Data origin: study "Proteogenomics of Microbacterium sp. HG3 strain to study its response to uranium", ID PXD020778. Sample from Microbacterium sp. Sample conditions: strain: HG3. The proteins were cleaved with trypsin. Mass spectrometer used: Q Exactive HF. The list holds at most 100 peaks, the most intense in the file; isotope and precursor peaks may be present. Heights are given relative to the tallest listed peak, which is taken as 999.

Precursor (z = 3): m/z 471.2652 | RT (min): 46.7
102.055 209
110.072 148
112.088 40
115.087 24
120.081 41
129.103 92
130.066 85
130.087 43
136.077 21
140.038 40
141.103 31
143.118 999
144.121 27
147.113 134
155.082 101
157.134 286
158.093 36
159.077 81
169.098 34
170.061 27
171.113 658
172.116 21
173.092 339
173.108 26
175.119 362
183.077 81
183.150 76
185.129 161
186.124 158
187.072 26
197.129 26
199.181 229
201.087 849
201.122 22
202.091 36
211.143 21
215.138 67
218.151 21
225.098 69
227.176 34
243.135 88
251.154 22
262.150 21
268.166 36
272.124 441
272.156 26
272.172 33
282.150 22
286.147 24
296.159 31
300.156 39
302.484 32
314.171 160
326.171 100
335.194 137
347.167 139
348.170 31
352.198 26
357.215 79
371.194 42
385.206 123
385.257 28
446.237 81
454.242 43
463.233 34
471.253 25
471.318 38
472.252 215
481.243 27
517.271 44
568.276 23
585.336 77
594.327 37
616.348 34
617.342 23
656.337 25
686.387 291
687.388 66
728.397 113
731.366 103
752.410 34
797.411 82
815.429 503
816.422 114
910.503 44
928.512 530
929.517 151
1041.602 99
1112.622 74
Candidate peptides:
- VAEAIIETLHSTK	99%
Modified residues: none | Formula: C62H106N16O21 | Calculated mass: 1410.7718 Da
Fragment ions:
102.055 → imm(E)
110.072 → imm(H)
129.103 → y1-H2O
130.087 → y1-NH3
143.118 → a2
144.121 → a2 13C
147.113 → y1
157.134 → int. AI-CO
171.113 → b2
172.116 → b2 13C
173.092 → int. AE-CO
183.077 → int. AE-H2O
185.129 → int. AI
197.129 → int. TL-H2O
199.181 → int. II-CO
201.087 → int. AE
202.091 → int. AE 13C
215.138 → int. TL
225.098 → int. HS
227.176 → int. II
243.135 → int. IE
272.124 → int. AEA
296.159 → int. EAI-H2O
300.156 → b3
314.171 → int. EAI
335.194 → y3
352.198 → int. TLH
371.194 → b4
385.206 → int. AEAI
454.242 → y4-H2O
481.243 → int. ETLH
585.336 → y5
686.387 → y6
687.388 → y6 13C
797.411 → y7-H2O
815.429 → y7
910.503 → y8-H2O
928.512 → y8
929.517 → y8 13C
1041.602 → y9
1112.622 → y10